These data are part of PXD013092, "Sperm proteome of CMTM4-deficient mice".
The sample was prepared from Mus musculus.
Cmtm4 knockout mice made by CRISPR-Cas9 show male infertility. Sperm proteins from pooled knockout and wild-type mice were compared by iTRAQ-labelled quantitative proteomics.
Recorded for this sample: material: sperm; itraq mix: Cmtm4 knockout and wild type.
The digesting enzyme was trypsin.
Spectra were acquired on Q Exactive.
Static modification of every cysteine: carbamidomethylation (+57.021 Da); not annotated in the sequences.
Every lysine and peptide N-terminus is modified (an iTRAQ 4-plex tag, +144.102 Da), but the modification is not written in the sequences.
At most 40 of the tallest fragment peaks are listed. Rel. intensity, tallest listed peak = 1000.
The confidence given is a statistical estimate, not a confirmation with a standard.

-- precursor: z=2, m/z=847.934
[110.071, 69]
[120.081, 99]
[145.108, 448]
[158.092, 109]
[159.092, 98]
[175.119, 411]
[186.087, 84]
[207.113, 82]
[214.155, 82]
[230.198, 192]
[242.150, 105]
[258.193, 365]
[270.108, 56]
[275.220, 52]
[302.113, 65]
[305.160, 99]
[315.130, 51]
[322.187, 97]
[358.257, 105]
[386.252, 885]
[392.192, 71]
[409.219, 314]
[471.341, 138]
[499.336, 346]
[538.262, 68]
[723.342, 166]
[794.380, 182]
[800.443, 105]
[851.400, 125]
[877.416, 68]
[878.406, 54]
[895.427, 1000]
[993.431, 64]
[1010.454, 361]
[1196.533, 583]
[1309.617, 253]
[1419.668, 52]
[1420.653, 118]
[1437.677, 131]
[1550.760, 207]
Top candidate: LQIWDTAGQESFR 99%
Modified residues: only the fixed ones | Formula: C73[13C]3H115N20[15N]O23 | Calculated mass: 1693.8546 Da | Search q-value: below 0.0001 | Observed mass: 1693.853 Da | Stretches of unproven order: G8-Q9
Identified fragments: 120.081 immonium F, 145.108 whole tag, 158.092 y1-NH3, 159.092 immonium W, 175.119 y1, 186.087 int(GQ), 214.155 int(QI-CO), 230.198 a1, 242.150 int(QI), 258.193 b1, 302.113 int(WD), 305.160 y2-NH3, 315.130 int(GQE), 322.187 y2, 358.257 a2, 386.252 b2, 392.192 y3-NH3, 409.219 y3, 471.341 a3, 499.336 b3, 538.262 y4, 723.342 y6, 794.380 y7, 800.443 b5, 877.416 y8-H2O, 878.406 y8-NH3, 895.427 y8, 993.431 y9-NH3, 1010.454 y9, 1196.533 y10, 1309.617 y11, 1419.668 y12-H2O, 1420.653 y12-NH3, 1437.677 y12